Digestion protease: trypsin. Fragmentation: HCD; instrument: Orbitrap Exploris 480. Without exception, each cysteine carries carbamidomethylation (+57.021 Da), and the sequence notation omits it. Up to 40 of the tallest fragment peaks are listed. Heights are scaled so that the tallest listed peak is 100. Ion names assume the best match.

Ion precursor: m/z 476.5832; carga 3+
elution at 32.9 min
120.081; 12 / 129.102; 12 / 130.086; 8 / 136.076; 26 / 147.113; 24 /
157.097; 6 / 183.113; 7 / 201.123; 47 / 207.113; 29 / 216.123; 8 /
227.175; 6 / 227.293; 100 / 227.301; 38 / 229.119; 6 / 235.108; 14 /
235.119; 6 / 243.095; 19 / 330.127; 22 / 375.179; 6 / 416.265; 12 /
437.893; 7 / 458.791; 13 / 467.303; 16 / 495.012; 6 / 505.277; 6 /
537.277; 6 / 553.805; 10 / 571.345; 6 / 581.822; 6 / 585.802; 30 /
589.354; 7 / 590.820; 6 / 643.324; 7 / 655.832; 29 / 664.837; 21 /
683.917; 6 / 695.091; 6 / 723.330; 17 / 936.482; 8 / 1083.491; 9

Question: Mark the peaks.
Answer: immonium F at 120.081; a2 at 129.102; y1-NH3 at 130.086; y1 at 147.113; b2 at 157.097; y9-CH4SO²⁺ at 505.277; y9²⁺ at 537.277; y10-CH4SO²⁺ at 553.805; y5 at 571.345; y10²⁺ at 585.802; y12-H2O²⁺ at 655.832; y12²⁺ at 664.837; y8 at 936.482; b10 at 1083.491

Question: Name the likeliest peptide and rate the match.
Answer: VGTPHFM(+15.99)APEVVK [near certain]

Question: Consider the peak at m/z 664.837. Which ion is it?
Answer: The ion at m/z 664.837 is y12²⁺, corresponding to the last 12 residues (GTPHFMAPEVVK), charge 2+.

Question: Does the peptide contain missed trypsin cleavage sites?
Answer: No, none.